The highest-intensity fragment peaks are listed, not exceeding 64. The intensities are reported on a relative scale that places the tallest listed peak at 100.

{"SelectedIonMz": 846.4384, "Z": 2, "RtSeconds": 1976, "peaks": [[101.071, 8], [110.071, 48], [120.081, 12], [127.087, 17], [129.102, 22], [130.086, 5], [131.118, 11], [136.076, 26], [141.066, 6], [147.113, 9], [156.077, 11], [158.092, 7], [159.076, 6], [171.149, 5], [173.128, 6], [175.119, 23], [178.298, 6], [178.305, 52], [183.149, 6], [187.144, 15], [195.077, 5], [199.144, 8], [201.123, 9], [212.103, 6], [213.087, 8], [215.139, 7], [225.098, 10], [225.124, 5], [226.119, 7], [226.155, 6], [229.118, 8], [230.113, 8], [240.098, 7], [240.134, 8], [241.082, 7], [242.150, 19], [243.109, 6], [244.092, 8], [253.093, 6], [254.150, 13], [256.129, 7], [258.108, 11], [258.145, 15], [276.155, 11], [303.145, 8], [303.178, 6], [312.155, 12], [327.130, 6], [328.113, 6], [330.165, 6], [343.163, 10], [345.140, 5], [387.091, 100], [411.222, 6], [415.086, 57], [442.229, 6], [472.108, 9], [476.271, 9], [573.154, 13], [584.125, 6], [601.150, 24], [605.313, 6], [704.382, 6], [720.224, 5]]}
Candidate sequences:
* GTIQESSSVVVETVEK (high, 90%)
Modified residues: none | Theoretical neutral mass: 1690.8625 Da | Precursor error: -0.2 ppm | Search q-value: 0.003
Labelled peaks:
129.102 → y1-H2O
258.145 → y2-H2O
254.150 → b3-H2O
276.155 → y2
147.113 → y1
476.271 → y4
101.071 → Imm-Q
159.076 → b2
605.313 → y5
141.066 → b2-H2O
704.382 → y6
130.086 → y1-NH3

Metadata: Sample origin: Scylla paramamosain. The enzyme used for digestion was trypsin. How were the spectra acquired? On Orbitrap Fusion Lumos, using HCD.